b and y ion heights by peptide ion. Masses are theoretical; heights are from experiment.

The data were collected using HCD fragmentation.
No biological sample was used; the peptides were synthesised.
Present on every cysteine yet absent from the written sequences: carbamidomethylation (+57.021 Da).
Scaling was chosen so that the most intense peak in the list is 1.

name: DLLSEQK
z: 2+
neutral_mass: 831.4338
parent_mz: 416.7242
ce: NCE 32
mz_array: [147.113,229.118,275.171,404.214,491.246,604.330]
intensity_array: [0.38,0.37,0.24,0.08,0.74,1.00]
assignment: ["y1","b2","y2","y3","y4","y5"]

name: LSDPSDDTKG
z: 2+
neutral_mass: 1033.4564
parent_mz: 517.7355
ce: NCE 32
mz_array: [201.123,204.134,305.182,316.150,360.164,417.677,420.209,535.236,622.268,719.321,730.289,834.348,921.380]
intensity_array: [0.18,0.06,0.17,0.06,0.23,0.06,0.08,0.06,0.15,1.00,0.02,0.26,0.33]
assignment: ["b2","y2","y3","b3","y7²⁺","y8²⁺","y4","y5","y6","y7","b7","y8","y9"]

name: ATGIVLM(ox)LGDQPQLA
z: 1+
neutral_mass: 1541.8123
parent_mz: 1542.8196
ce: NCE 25
mz_array: [428.250,442.266,555.350,556.309,702.385,815.470,841.441,872.491,987.518,988.477,1101.561,1115.577,1200.629,1340.688,1370.735,1453.772]
intensity_array: [0.12,0.03,0.08,0.10,0.18,0.28,0.14,0.07,0.23,0.13,0.10,1.00,0.05,0.09,0.04,0.16]
assignment: ["y4","b5","b6","y5","b7","b8","y8","b9","b10","y9","y10","b11","y11","b13","y13","b14"]

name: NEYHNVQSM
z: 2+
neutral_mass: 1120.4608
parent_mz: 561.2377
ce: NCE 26
mz_array: [150.058,237.090,244.093,365.149,379.167,443.196,464.217,544.215,658.258,757.326,878.383,885.385,972.417]
intensity_array: [0.27,1.00,0.13,0.06,0.07,0.21,0.16,0.13,0.18,0.49,0.12,0.79,0.17]
assignment: ["y1","y2","b2","y3","b6²⁺","b7²⁺","y4","b4","b5","b6","y7","b7","b8"]

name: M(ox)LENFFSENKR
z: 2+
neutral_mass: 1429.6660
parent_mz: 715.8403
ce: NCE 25
mz_array: [175.119,261.127,303.214,390.169,417.257,504.212,521.259,546.299,585.781,633.331,642.323,651.281,780.400,798.349,885.381,927.468,1014.424,1041.511,1128.467,1170.554,1256.562,1283.638]
intensity_array: [0.25,0.80,0.11,0.57,0.19,0.19,0.24,0.16,0.42,0.66,0.18,0.42,0.90,0.11,0.05,0.57,0.03,1.00,0.03,0.86,0.04,0.10]
assignment: ["y1","b2","y2","b3","y3","b4","y8²⁺","y4","y9²⁺","y5","y10²⁺","b5","y6","b6","b7","y7","b8","y8","b9","y9","b10","y10"]

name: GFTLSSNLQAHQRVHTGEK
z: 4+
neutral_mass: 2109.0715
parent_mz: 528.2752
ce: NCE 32
mz_array: [147.113,205.097,276.155,276.156,306.145,333.177,434.225,506.261,535.613,546.289,564.624,571.283,581.807,602.319,645.837,670.352,702.379,759.400,802.916,846.432]
intensity_array: [0.39,0.23,0.07,0.07,0.15,0.08,0.14,0.07,0.13,0.20,0.29,0.06,0.46,0.12,0.34,0.09,0.23,0.26,0.30,1.00]
assignment: ["y1","b2","y2","y7³⁺","b3","y3","y4","b5","y14³⁺","y9²⁺","y15³⁺","y5","y10²⁺","y16³⁺","y11²⁺","y6","y12²⁺","y13²⁺","y14²⁺","y15²⁺"]

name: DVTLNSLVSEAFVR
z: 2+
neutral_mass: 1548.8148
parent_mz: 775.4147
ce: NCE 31
mz_array: [175.119,215.103,274.187,316.150,421.256,492.293,543.277,621.336,630.309,708.367,743.393,807.436,920.520,1007.552,1121.595,1234.679,1335.727]
intensity_array: [0.31,0.45,0.10,0.68,0.12,0.23,0.09,0.14,0.12,0.93,0.08,1.00,0.47,0.63,0.93,0.17,0.13]
assignment: ["y1","b2","y2","b3","y3","y4","b5","y5","b6","y6","b7","y7","y8","y9","y10","y11","y12"]